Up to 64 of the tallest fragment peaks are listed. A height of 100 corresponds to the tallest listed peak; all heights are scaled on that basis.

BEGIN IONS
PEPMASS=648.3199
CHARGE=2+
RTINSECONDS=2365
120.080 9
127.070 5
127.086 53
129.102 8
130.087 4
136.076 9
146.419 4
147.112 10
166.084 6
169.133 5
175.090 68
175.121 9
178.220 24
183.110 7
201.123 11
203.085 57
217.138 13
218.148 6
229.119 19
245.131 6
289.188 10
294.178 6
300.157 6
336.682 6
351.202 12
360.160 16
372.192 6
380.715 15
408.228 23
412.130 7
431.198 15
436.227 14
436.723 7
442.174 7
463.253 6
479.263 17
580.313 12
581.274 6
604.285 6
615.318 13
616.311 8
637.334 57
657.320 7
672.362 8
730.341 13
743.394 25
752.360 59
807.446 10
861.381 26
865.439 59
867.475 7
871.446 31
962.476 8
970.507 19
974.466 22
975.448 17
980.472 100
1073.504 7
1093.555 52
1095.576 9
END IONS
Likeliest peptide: AMIDLDGTAGGFK
Confidence: 99%
Mods: none; Chemical formula: C56H90N14O19S; Calculated mass: 1294.6227 Da; Precursor error: +1.9 ppm; Cleavages seen: 11 of 12; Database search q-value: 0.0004
Annotated peaks: imm F 120.080 | y1-H2O 129.102 | y1-NH3 130.087 | y1 147.112 | a2 175.090 | int(ID-CO) 201.123 | b2 203.085 | int(MI-CO) 217.138 | int(ID) 229.119 | int(MI) 245.131 | y2 294.178 | y3 351.202 | int(MID) 360.160 | y4 408.228 | b4 431.198 | y5 479.263 | y6 580.313 | y12-NH3(2+) 604.285 | y7 637.334 | y8 752.360 | y9 865.439 | y10-H2O 962.476 | y10 980.472 | y11 1093.555
Likely co-fragmented peptide: VM(ox)RPATAQVLMDYYAAK (3+), giving y3 289.188 | y5 615.318 | y6 730.341 | b7 743.394 | y7 861.381 | b8 871.446 | y8 974.466

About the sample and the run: The sample under study is from Pyropia haitanensis. Sample details: material: thalli; treatment: desiccation to 5% relative water content. Proteins were subjected to digestion with trypsin. Spectra were recorded on Orbitrap Fusion Lumos using HCD fragmentation.